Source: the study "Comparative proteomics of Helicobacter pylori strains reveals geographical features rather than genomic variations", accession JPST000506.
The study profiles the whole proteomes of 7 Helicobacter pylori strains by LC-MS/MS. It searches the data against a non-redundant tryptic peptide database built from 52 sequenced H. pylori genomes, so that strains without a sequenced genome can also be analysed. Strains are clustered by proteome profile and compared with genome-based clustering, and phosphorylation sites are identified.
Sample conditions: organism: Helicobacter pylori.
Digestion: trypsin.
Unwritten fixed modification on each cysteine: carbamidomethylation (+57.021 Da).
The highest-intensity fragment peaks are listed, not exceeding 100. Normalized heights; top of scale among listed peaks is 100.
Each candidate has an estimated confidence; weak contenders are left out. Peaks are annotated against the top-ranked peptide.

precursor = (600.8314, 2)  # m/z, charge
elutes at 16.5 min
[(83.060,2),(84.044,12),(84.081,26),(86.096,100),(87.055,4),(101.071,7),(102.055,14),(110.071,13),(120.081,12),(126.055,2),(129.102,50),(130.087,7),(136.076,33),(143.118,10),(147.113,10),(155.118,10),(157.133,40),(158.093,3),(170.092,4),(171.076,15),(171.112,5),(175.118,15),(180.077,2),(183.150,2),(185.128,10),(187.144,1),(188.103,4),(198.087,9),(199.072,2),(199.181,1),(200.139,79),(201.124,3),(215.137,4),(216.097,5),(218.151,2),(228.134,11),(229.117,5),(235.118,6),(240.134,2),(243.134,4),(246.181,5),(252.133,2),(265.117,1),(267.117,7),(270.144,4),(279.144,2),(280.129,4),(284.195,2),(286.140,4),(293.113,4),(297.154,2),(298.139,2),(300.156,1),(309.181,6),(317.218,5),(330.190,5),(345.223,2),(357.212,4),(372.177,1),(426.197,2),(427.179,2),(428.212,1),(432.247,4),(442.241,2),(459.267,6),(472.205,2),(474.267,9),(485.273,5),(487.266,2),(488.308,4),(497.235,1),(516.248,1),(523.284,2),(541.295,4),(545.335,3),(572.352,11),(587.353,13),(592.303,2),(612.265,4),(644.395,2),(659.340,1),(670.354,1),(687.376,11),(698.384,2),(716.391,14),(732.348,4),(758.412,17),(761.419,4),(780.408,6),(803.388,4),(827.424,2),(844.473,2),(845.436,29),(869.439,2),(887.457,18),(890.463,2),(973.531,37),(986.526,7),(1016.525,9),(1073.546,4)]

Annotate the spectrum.
y1 +R 175.12 | y3 +AV 345.22 | y4 +E 474.27 | y5 +L 587.35 | y6 +E 716.39 | b2 +LE 243.13 | b4 +NK 485.27 | y1-NH3 158.09 | y6-H2O 698.38 | a2 215.14 | imm(E-H2O) 84.04 | imm(K-NH3) 84.08 | imm(L/I) 86.10 | imm(N) 87.06 | imm(E) 102.06

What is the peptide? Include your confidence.
1. LENKELEAVR (99%)

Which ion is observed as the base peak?
The signal at m/z 86.096 is annotated imm(L/I): the immonium ion of leucine or isoleucine.